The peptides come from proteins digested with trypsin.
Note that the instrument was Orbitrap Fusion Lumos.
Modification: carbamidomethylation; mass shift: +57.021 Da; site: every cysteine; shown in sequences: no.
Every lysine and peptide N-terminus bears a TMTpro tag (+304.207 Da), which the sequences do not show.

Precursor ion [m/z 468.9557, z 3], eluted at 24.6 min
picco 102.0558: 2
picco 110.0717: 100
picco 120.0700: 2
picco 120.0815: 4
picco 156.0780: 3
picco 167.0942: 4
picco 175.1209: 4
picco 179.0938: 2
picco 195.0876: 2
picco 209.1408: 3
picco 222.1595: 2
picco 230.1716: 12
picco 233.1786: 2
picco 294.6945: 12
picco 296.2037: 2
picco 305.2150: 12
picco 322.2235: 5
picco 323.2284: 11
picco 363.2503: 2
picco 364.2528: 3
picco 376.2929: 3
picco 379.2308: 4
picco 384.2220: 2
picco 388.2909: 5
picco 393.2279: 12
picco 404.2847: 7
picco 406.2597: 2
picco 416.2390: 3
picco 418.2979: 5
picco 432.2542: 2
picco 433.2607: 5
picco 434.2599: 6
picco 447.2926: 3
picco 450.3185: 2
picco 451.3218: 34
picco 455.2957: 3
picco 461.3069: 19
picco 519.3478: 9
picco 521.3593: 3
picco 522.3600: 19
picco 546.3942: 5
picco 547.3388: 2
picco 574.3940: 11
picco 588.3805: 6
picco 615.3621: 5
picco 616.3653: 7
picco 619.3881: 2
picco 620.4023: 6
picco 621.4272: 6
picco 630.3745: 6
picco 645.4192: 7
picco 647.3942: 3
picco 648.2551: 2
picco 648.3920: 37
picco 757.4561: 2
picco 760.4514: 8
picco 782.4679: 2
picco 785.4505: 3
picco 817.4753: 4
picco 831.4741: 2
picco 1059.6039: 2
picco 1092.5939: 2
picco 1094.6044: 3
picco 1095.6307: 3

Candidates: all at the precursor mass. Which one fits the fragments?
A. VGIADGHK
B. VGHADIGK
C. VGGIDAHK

VGIADGHK (A). Number of matched b and y ions: 11 for A, 4 for B and 6 for C.

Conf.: 99%
Labelled peaks: 451.3218 = y1; 588.3805 = y2; 294.6945 = y2²⁺; 831.4741 = y5; 416.2390 = y5²⁺; 404.2847 = b1; 461.3069 = b2; 574.3940 = b3; 645.4192 = b4; 760.4514 = b5; 817.4753 = b6; 376.2929 = a1; 546.3942 = a3; 167.0942 = internal GH-CO; 195.0876 = internal GH; 110.0717 = immonium H; 305.2150 = cleaved tag